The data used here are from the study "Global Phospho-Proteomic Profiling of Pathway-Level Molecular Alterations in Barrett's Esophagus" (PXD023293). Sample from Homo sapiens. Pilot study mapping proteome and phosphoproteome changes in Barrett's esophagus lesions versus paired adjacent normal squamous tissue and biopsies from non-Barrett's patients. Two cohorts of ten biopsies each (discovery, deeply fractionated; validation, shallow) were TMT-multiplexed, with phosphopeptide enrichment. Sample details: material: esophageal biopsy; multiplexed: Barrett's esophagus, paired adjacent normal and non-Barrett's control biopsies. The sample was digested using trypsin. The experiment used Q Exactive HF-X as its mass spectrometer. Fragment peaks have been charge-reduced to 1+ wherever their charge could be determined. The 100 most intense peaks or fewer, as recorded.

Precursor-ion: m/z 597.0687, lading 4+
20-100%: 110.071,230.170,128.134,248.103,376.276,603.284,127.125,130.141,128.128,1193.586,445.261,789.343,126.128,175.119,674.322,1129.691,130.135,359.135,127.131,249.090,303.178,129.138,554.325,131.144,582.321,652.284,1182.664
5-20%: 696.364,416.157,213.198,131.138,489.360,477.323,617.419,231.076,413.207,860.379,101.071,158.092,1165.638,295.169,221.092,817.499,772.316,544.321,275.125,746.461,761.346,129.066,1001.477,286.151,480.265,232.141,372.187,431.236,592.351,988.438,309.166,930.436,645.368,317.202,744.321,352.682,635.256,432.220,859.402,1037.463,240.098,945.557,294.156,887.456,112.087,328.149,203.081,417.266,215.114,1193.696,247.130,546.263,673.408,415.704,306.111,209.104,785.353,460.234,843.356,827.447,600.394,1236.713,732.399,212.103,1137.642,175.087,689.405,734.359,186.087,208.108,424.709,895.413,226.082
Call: (tmt)-SQHNEK(tmt)VEENSTLQQR (99%)
Modified residues: a TMT 6/10/11-plex tag on the N-terminus and a TMT 6/10/11-plex tag on K6
Bond coverage: 12 of 15
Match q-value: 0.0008
Protein: Cingulin-like protein 1 (CGNL1, Q0VF96)
Protein positions: 656-671
Precursor neutral mass: 2384.246 Da
Peak annotations: 110.071 is immonium H, 230.170 is cleaved tag, 128.134 is tag reporter, 127.125 is tag reporter, 130.141 is tag reporter, 128.128 is tag reporter, 445.261 is b2, 126.128 is tag reporter, 175.119 is y1, 130.135 is tag reporter, 127.131 is tag reporter, 303.178 is y2, 129.138 is tag reporter, 554.325 is a3, 131.144 is tag reporter, 582.321 is b3, 1182.664 is b6, 696.364 is b4, 131.138 is tag reporter, 413.207 is b5++, 101.071 is immonium Q, 158.092 is y1-NH3, 1165.638 is b6-NH3, 544.321 is y4, 286.151 is y2-NH3, 431.236 is y3, 645.368 is y5, 317.202 is b1, 112.087 is immonium R-NH3, 417.266 is a2, 732.399 is y6